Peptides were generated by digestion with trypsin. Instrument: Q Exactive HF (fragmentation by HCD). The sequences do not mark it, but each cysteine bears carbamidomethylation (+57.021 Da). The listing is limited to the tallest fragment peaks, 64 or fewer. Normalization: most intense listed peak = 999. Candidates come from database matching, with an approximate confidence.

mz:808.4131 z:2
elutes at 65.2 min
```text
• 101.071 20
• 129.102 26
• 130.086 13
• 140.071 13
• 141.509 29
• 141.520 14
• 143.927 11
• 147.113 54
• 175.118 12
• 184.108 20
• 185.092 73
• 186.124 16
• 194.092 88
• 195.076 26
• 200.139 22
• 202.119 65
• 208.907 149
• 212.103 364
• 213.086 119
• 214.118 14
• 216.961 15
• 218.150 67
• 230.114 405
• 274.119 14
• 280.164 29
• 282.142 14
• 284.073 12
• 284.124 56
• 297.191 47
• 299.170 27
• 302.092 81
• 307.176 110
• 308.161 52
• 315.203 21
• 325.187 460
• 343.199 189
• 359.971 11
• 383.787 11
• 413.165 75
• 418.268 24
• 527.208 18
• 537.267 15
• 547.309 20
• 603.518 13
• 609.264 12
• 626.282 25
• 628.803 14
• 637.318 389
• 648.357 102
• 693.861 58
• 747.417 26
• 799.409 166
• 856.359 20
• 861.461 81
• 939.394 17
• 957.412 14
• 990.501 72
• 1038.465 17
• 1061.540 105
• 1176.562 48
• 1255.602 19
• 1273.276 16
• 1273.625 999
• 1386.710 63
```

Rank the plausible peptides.
QTIPDAENVTETVAK (very high, 99%)

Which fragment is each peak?
a1 101.07; y1-H2O 129.10; y1-NH3 130.09; y1 147.11; NV-CO internal 186.12; y2-H2O 200.14; a2 202.12; b2-H2O 212.10; b2-NH3 213.09; NV internal 214.12; y2 218.15; b2 230.11; PDA internal 284.12; a3 315.20; b3-H2O 325.19; b3 343.20; PDAE internal 413.17; y4 418.27; PDAEN internal 527.21; b5-H2O 537.27; y5 547.31; PDAENV internal 626.28; y12-NH3(2+) 628.80; y12(2+) 637.32; y6 648.36; y13(2+) 693.86; y7 747.42; p-H2O(2+) 799.41; y8 861.46; y9 990.50; y10 1061.54; y11 1176.56; y12-H2O 1255.60; y12 1273.63; y13 1386.71

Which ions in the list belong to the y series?
y1, y2, y4, y5, y6, y7, y8, y9, y10, y11, y12 and y13.

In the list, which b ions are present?
b2 and b3.

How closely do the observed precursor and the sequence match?
Computed m/z 808.4123, giving +1.0 ppm error.

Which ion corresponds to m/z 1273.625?
Ion y12 is the peak at m/z 1273.625: the last 12 residues (PDAENVTETVAK), charge 1+.